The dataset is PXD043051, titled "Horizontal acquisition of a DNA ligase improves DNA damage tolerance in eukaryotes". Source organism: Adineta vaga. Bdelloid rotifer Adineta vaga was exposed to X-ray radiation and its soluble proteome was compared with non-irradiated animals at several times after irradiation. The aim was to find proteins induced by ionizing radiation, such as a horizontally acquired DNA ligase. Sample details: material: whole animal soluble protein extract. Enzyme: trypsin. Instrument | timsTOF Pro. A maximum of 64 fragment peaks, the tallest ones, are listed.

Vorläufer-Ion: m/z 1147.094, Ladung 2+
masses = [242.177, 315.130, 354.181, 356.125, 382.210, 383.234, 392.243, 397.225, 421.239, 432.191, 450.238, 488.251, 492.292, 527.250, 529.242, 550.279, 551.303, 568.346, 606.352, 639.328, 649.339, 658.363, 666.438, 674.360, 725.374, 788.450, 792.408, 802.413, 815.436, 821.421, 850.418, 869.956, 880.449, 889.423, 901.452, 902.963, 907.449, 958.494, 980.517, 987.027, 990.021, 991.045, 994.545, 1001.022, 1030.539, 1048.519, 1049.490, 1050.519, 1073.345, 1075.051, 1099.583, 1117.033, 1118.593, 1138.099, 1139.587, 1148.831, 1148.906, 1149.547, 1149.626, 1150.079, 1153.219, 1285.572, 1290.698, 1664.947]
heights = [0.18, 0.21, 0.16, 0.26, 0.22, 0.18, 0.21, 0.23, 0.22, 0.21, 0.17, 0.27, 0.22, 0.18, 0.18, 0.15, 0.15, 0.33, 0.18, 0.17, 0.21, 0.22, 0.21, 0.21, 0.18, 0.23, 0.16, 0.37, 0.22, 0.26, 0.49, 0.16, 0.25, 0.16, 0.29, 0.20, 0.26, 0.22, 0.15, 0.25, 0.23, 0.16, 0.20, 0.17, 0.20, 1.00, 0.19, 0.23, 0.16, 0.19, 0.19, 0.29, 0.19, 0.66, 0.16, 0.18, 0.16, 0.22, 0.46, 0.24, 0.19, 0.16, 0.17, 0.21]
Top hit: GASVGLATYSPLKPTPTC[Carbamidomethyl]TLMK
Estimated probability: 90%
Modifications: carbamidomethylation on C18; Elemental formula: C101H169N25O31S2; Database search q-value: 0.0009
Peak assignments: 1048.519 is y9; 1138.099 is precursor-H2O++; 850.418 is y7; 802.413 is b9-H2O; 907.449 is b10; 990.021 is y18++; 492.292 is y4; 1118.593 is y21++; 1099.583 is b12-H2O; 354.181 is b5-H2O